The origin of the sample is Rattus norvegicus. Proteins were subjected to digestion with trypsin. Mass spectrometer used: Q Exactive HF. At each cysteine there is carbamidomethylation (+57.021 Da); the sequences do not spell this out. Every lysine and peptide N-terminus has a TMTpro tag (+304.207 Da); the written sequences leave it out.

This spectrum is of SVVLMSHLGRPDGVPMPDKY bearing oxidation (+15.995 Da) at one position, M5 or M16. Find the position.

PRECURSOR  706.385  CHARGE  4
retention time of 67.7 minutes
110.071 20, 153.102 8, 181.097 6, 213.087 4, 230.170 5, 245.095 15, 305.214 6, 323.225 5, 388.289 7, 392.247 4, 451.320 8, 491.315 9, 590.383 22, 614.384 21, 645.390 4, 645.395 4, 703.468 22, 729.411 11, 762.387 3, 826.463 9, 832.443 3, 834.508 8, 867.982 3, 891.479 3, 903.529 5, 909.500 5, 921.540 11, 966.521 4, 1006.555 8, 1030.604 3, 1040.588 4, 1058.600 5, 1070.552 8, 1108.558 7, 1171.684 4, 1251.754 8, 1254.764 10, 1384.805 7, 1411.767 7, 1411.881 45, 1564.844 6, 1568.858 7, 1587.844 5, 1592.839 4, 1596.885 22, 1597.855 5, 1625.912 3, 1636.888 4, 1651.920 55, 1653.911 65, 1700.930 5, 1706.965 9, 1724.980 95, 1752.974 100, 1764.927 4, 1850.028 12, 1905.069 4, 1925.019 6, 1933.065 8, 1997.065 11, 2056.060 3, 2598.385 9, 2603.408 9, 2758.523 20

Putting the modification on M16 matches b12 at 1596.885, b13 at 1653.911 and b14 at 1752.974; putting it on M5 does not. The peptide is SVVLMSHLGRPDGVPM[+15.9949]PDKY; the site is M16.

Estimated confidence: probable, 95%
Fragment matches: 110.071 = H immonium, 213.087 = internal PD, 245.095 = internal PM[+15.9949], 305.214 = whole tag, 392.247 = b1, 491.315 = b2, 590.383 = b3, 614.384 = y2, 645.390 = internal PDK, 703.468 = b4, 729.411 = y3, 826.463 = y4, 834.508 = b5, 867.982 = b14-H2O 2+, 903.529 = b6-H2O, 909.500 = y5-CH4SO, 921.540 = b6, 1006.555 = y6-CH4SO, 1030.604 = a7, 1040.588 = b7-H2O, 1058.600 = b7, 1070.552 = y6, 1108.558 = y17-NH3 2+, 1171.684 = b8, 1384.805 = b10, 1411.767 = parent 2+, 1587.844 = y12-CH4SO, 1596.885 = b12, 1625.912 = a13, 1636.888 = b13-NH3, 1653.911 = b13, 1700.930 = y13-CH4SO, 1724.980 = a14, 1752.974 = b14, 1764.927 = y13, 1850.028 = b15, 1925.019 = y15-CH4SO, 1933.065 = b16-CH4SO, 1997.065 = b16, 2056.060 = y16-CH4SO